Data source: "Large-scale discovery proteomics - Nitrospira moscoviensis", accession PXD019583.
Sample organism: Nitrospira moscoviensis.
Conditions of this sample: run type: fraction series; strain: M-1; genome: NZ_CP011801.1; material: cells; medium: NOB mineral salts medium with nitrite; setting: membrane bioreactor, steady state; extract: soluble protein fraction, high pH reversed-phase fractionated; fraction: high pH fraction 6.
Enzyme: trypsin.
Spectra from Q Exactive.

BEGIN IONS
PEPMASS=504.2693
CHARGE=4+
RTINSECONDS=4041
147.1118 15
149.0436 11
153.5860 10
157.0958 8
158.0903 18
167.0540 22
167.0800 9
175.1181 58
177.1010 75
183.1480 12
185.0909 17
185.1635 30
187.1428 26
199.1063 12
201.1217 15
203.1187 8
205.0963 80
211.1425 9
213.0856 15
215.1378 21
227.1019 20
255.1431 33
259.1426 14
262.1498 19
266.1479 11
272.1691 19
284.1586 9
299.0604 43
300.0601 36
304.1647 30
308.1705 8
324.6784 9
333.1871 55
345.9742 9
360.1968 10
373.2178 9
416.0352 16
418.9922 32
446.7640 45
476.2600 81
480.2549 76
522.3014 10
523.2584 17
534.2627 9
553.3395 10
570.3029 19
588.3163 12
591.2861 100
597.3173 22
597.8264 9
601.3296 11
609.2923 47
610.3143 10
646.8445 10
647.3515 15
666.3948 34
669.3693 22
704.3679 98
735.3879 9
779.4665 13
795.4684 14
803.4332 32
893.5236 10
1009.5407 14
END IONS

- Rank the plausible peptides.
  1) TLFHAVKPDPSVLEFASR (0.90)

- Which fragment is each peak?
  175.1181 [y1+] | 262.1498 [y2+] | 333.1871 [y3+] | 480.2549 [y4+] | 609.2923 [y5+] | 215.1378 [b2+] | 570.3029 [b5+] | 669.3693 [b6+] | 1009.5407 [b9+] | 597.3173 [b11++] | 646.8445 [b12++] | 158.0903 [y1-NH3+] | 591.2861 [y5-H2O+] | 704.3679 [y6-H2O+] | 803.4332 [y7-H2O+] | 588.3163 [b11-H2O++] | 187.1428 [a2+] | 157.0958 [int(PS-CO)] | 167.0800 [int(PS-H2O)] | 185.0909 [int(PS)] | 213.0856 [int(PD)] | 266.1479 [int(PSV-H2O)] | 284.1586 [int(PSV)] | 308.1705 [int(HAV)] | 647.3515 [b12++ M+1]

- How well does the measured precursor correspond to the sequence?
  Since the calculated m/z is 504.2744, the error works out to -10.0 ppm.